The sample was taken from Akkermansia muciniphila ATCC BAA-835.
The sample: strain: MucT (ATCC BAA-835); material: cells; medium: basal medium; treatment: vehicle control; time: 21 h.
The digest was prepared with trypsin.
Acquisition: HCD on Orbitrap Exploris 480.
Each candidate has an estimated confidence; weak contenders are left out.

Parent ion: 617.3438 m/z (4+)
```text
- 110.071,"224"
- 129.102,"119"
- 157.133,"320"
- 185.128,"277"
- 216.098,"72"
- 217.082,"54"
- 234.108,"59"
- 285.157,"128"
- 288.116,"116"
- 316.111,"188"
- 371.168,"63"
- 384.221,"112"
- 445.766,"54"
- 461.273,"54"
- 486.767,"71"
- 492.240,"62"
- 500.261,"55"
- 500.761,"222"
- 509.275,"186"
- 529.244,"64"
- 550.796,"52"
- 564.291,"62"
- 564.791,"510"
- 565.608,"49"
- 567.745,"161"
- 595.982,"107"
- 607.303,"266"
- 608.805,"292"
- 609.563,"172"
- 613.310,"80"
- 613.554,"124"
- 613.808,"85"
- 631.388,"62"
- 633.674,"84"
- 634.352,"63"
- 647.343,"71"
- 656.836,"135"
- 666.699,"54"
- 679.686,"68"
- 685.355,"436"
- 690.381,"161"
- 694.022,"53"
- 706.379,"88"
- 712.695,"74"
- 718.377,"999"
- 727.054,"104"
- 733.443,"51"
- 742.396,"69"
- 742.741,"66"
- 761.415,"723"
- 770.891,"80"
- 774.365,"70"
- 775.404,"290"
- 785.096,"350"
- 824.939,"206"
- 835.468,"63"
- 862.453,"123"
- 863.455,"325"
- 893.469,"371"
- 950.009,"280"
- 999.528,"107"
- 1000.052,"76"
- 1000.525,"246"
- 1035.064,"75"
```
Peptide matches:
1. LAGGVAVIHVGAATETEMKEKKAR (confidence 0.90)
Mods: none; Monoisotopic mass: 2465.3424 Da; Backbone bonds with an ion: 10 of 23; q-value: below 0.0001; Protein: Chaperonin GroEL (groEL, B2UKV8); Protein's organism: Akkermansia muciniphila; Observed mass: 2465.346 Da
Labelled peaks:
```text
- 110.071,"224" = immonium H
- 129.102,"119" = ?
- 157.133,"320" = a2
- 185.128,"277" = b2
- 216.098,"72" = ?
- 217.082,"54" = ?
- 234.108,"59" = ?
- 285.157,"128" = int AGGV
- 288.116,"116" = ?
- 316.111,"188" = ?
- 371.168,"63" = ?
- 384.221,"112" = ?
- 445.766,"54" = y7++
- 461.273,"54" = ?
- 486.767,"71" = ?
- 492.240,"62" = ?
- 500.261,"55" = ?
- 500.761,"222" = ?
- 509.275,"186" = ?
- 529.244,"64" = ?
- 550.796,"52" = ?
- 564.291,"62" = ?
- 564.791,"510" = ?
- 565.608,"49" = ?
- 567.745,"161" = ?
- 595.982,"107" = y16+++
- 607.303,"266" = ?
- 608.805,"292" = ?
- 609.563,"172" = ?
- 613.310,"80" = ?
- 613.554,"124" = ?
- 613.808,"85" = ?
- 631.388,"62" = y5
- 633.674,"84" = y17+++
- 634.352,"63" = ?
- 647.343,"71" = ?
- 656.836,"135" = ?
- 666.699,"54" = y18+++
- 679.686,"68" = ?
- 685.355,"436" = ?
- 690.381,"161" = y19+++
- 694.022,"53" = ?
- 706.379,"88" = ?
- 712.695,"74" = ?
- 718.377,"999" = ?
- 727.054,"104" = ?
- 733.443,"51" = ?
- 742.396,"69" = ?
- 742.741,"66" = ?
- 761.415,"723" = y22+++
- 770.891,"80" = ?
- 774.365,"70" = ?
- 775.404,"290" = y14++
- 785.096,"350" = y23+++
- 824.939,"206" = y15++
- 835.468,"63" = ?
- 862.453,"123" = ?
- 863.455,"325" = ?
- 893.469,"371" = y16++
- 950.009,"280" = y17++
- 999.528,"107" = ?
- 1000.052,"76" = ?
- 1000.525,"246" = ?
- 1035.064,"75" = y19++
```